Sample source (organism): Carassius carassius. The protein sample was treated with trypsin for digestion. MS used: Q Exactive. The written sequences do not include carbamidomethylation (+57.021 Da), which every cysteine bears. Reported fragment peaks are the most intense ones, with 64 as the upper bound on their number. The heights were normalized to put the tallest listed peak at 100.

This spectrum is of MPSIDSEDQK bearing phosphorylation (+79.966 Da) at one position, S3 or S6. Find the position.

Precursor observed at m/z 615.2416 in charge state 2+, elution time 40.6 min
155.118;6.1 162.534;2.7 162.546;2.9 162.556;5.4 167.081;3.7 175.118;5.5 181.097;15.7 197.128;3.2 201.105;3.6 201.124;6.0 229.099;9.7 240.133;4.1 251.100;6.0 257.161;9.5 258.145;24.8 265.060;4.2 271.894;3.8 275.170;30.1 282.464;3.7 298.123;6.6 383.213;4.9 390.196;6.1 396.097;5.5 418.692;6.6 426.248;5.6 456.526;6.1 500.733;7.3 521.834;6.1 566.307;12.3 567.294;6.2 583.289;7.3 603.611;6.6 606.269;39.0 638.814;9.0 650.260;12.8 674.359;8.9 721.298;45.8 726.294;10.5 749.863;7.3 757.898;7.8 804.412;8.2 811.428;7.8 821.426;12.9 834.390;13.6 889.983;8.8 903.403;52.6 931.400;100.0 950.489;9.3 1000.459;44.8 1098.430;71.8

Modified at S3: MPS(ph)IDSEDQK. On the basis of b3 at 396.097, y5 at 606.269 and y6 at 721.298, the site that fits is S3, not S6.

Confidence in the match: 99%
Fragment annotation:
ion	m/z
y9	1098.430
y8-H3PO4	903.403
y6	721.298
y9-H3PO4	1000.459
y5	606.269
y2	275.170
y2-NH3	258.145
b2	229.099
y2-H2O	257.161
y9-H3PO4(2+)	500.733
b3-H3PO4	298.123
y3	390.196
b3	396.097
a2	201.105